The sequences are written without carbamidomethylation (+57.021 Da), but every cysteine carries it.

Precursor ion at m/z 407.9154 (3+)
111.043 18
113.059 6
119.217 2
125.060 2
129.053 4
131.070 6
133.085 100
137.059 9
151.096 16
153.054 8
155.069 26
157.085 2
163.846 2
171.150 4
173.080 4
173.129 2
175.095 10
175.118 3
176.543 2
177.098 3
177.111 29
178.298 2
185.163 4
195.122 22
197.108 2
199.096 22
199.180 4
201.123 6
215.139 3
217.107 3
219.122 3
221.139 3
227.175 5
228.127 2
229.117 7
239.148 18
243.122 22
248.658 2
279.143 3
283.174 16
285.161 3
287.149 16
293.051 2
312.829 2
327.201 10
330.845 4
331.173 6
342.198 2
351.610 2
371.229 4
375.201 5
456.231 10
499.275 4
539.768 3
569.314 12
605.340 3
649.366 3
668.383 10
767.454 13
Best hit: VELIVVIGHSR [90%]
Chemical formula: C55H96N16O15 | Precursor error: +0.2 ppm | Share of listed intensity explained: 12% | Backbone bonds with an ion: 7 of 10
Fragment annotation: 767.45 y7 | 569.31 y5 | 668.38 y6 | 456.23 y4 | 229.12 b2 | 201.12 a2 | 285.16 y5^2+ | 175.12 y1 | 342.20 b3

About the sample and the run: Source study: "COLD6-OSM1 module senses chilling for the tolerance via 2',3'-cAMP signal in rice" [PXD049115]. organism=Oryza sativa. Experimental condition: material: seedling; genotype: COLD6ind-GFP transgenic; treatment: chilling 4 °C; time: 1 h chilling, three-leaf stage; extract: anti-GFP co-immunoprecipitation. Proteins were digested with trypsin. Acquired on Orbitrap Fusion Lumos with HCD.